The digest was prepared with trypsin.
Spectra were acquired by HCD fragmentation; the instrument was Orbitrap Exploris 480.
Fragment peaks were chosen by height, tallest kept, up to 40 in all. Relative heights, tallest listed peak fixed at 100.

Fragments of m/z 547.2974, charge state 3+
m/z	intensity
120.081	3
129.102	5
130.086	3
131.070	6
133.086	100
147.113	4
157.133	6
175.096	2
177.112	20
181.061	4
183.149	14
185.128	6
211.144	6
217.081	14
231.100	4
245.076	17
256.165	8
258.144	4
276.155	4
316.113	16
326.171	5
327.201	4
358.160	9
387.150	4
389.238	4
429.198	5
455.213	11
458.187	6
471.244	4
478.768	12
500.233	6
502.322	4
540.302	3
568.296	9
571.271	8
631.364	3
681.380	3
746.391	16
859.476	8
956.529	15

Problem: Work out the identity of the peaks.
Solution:
147.113 → y(1)
276.155 → y(2)
389.238 → y(3)
502.322 → y(4)
631.364 → y(5)
746.391 → y(6)
859.476 → y(7)
956.529 → y(8)
478.768 → y(8)++
245.076 → b(2)
316.113 → b(3)
429.198 → b(4)
500.233 → b(5)
571.271 → b(6)
129.102 → y(1)-H2O
130.086 → y(1)-NH3
258.144 → y(2)-H2O
217.081 → a(2)
256.165 → int AIA
326.171 → int PID
327.201 → int AIAA
358.160 → int IDE
455.213 → int PIDE
471.244 → int IDEL
568.296 → int PIDEL
681.380 → int PIDELI

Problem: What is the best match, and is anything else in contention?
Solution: DEAIAALPIDELIEK (confidence 0.99)

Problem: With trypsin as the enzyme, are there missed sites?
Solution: None.

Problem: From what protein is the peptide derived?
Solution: Plasma membrane ATPase (AXG93_1731s1010, A0A176VW81), residues 713 to 727; it is shared, with other genes numbering 1.

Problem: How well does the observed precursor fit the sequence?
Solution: Using the theoretical m/z of 547.2978, one obtains an error of -0.8 ppm.